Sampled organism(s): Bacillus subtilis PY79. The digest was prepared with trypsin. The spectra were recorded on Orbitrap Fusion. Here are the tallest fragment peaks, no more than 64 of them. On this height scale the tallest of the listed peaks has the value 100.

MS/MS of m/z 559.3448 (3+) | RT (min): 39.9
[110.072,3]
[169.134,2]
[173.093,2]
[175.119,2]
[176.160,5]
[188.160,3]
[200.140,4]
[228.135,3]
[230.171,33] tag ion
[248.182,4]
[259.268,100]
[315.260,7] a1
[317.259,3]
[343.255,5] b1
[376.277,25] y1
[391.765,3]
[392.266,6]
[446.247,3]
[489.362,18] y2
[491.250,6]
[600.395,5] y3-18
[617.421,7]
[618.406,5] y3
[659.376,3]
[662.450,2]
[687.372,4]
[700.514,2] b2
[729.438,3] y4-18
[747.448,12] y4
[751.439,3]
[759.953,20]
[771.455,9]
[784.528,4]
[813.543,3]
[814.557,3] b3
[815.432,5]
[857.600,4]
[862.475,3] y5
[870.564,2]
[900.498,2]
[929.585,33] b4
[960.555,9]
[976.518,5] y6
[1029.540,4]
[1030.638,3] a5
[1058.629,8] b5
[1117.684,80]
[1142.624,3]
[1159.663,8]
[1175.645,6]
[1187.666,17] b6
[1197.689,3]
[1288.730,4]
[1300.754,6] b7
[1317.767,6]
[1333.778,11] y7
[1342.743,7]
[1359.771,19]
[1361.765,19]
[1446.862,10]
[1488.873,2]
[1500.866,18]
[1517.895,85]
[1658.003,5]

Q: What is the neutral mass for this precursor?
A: 1675.013 Da = 3 × (m/z − 1.00728).

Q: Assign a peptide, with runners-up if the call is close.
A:
- [TMT6plex]-IK[TMT6plex]NDEELK[TMT6plex]: confident

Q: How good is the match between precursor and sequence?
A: Computed m/z 559.3448, giving +0.1 ppm error.

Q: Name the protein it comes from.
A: Arginase (rocF, P39138), residues 57 to 64.

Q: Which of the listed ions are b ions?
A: b1, b2, b3, b4, b5, b6 and b7.

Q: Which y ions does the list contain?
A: y1, y2, y3, y4, y5, y6 and y7.